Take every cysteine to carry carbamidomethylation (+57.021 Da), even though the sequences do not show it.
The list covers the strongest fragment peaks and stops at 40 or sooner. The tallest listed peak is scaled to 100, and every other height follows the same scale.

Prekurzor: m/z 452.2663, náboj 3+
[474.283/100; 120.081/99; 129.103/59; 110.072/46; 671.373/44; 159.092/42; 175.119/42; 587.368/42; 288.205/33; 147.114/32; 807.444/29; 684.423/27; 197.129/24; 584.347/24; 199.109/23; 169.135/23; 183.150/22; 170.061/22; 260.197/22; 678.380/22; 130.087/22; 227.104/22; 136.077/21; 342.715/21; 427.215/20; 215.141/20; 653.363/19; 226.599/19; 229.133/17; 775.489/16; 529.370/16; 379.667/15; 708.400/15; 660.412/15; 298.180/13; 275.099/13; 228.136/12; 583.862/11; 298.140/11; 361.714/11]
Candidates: {"KINLDSPLWLR": "confident, 99%"}
Calculated mass: 1353.7769 Da
Mass error: +0.1 ppm
Explained intensity: 37%
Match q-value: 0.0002
Observed mass: 1353.777 Da
Peak annotations:
| m/z | ion |
|---|---|
| 159.092 | imm(W) |
| 175.119 | y1 |
| 229.133 | y3-NH3++ |
| 288.205 | y2 |
| 342.715 | y5++ |
| 474.283 | y3 |
| 584.347 | b5 |
| 587.368 | y4 |
| 653.363 | b6-H2O |
| 671.373 | b6 |
| 684.423 | y5 |

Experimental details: Source organism: Arabidopsis thaliana. Recorded for this sample: strain: Col-0; genotype: wild type; treatment: 15N metabolic labelling. The proteins had been digested by trypsin. Fragmentation: HCD; instrument: Orbitrap Exploris 240.